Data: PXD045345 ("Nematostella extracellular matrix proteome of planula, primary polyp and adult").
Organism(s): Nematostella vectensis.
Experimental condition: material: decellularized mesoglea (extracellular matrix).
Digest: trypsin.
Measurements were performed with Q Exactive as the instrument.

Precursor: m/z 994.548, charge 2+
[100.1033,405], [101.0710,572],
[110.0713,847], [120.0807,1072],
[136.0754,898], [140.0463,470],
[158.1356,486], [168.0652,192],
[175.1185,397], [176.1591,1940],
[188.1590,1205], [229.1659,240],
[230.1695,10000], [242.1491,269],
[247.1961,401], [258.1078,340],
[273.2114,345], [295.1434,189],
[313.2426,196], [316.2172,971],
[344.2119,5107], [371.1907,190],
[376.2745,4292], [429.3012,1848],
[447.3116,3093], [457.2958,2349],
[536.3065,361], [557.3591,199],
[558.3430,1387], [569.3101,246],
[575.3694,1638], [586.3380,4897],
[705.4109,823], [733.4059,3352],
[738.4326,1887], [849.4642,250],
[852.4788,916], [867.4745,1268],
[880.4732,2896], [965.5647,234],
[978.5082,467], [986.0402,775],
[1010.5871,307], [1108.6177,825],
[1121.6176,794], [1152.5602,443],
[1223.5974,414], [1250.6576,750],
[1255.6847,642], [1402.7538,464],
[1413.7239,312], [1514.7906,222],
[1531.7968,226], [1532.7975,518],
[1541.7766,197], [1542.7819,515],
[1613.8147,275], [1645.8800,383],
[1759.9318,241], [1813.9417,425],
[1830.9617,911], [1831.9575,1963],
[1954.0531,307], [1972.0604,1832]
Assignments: 376.2745 -> y1 +K(+229.16), 447.3116 -> y2 +A, 575.3694 -> y3 +Q, 738.4326 -> y4 +Y, 867.4745 -> y5 +E, 1108.6177 -> y7 +LQ, 1255.6847 -> y8 +F, 1402.7538 -> y9 +F, 1531.7968 -> y10 +E, 344.2119 -> b1 +(+229.16)-N, 457.2958 -> b2 +L, 586.3380 -> b3 +E, 733.4059 -> b4 +F, 880.4732 -> b5 +F, 1121.6176 -> b7 +LQ, 1250.6576 -> b8 +E, 1413.7239 -> b9 +Y, 1541.7766 -> b10 +Q, 557.3591 -> y3-18, 849.4642 -> y5-18, 978.5082 -> y6-17, 569.3101 -> b3-17, 316.2172 -> a1, 429.3012 -> a2, 558.3430 -> a3, 705.4109 -> a4, 852.4788 -> a5, 986.0402 -> precursor-17(2+), 242.1491 -> int. LQ, 258.1078 -> int. QE, 295.1434 -> int. FF, 371.1907 -> int. LQE, 101.0710 -> imm(Q), 120.0807 -> imm(F), 136.0754 -> imm(Y), 230.1695 -> intact tag
Peptide call: (+229.16)-NLEFFLQEYQAK(+229.16)
Chance of being right: 99%
Other candidates: none close
PTMs: a TMT 6/10/11-plex tag on the N-terminus and a TMT 6/10/11-plex tag on K12
Formula: C88[13C]8H144N18[15N]2O25
Monoisotopic mass: 1987.0821 Da
Matched intensity: 77%
Bonds covered: 10 of 11
Protein match: procollagen-proline 4-dioxygenase (NEMVEDRAFT_v1g195205, A7T0N3)
Protein positions: 247-258
Taxon: Nematostella vectensis